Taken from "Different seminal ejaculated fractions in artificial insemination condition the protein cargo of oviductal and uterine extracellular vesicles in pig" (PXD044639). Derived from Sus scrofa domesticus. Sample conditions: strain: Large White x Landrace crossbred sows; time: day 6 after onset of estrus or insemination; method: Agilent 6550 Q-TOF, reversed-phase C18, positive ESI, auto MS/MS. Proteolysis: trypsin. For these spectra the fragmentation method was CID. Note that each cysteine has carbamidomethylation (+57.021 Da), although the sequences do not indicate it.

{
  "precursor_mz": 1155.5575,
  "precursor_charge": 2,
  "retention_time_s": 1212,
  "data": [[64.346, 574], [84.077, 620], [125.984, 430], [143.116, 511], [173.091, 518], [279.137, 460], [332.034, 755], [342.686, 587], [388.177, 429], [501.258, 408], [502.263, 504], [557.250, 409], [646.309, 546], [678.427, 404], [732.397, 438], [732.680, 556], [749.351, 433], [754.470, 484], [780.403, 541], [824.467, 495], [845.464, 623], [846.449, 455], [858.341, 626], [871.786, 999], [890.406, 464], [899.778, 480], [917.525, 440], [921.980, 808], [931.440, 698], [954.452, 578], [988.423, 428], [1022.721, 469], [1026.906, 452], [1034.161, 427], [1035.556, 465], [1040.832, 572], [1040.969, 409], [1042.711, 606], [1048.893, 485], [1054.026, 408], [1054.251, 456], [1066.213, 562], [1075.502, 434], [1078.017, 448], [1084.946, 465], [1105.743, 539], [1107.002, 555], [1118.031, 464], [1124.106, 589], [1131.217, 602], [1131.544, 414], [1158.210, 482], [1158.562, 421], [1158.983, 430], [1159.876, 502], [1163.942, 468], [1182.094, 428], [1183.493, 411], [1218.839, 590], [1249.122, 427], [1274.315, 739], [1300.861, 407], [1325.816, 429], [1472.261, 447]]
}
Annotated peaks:
646.31 → y(5)
931.44 → y(8)
388.18 → b(4)
501.26 → b(5)
Putative peptide: STQALEYCAELLGLDQDDLR
Confidence: 0.60
Competing matches: PCVTVCTGVSAGM[+15.9949]SGRLLLCR [0.15]; anything else [0.25]
The evidence is split between these peptides.